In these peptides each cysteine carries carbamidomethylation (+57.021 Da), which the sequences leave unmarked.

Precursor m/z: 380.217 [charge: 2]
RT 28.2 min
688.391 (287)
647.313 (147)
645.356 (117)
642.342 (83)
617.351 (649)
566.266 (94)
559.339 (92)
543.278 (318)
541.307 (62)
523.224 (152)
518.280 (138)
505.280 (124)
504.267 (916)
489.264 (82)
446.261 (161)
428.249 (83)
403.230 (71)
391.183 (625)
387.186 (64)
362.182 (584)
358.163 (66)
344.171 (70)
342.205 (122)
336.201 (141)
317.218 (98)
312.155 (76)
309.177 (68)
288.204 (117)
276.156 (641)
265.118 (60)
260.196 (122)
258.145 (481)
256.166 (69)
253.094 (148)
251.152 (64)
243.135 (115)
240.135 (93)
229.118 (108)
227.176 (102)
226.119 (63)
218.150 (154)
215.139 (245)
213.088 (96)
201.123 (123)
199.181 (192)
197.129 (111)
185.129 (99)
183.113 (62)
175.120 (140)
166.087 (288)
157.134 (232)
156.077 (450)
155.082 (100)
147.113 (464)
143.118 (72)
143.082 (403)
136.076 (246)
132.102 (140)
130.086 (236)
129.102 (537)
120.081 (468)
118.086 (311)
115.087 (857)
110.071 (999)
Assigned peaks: 147.113 [y1 +K] | 276.156 [y2 +E] | 391.183 [y3 +D] | 504.267 [y4 +I] | 617.351 [y5 +I] | 309.177 [y5^2] | 688.391 [y6 +A] | 143.082 [b2 +AA] | 256.166 [b3 +I] | 129.102 [y1-18] | 130.086 [y1-17] | 258.145 [y2-18] | 115.087 [a2] | 342.205 [IID internal] | 358.163 [IDE internal]
Candidates:
#1 AAIIDEK	leaning, 65%
#2 AALLDEK	doubtful, 35%
The sequence fits with Ile and with Leu.
Neutral mass: 758.419 Da

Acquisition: The analysed material came from Danio rerio. Conditions of this sample: material: gut; genotype: wild type. enzyme=trypsin. Which instrument and fragmentation? Orbitrap Exploris 480 and HCD.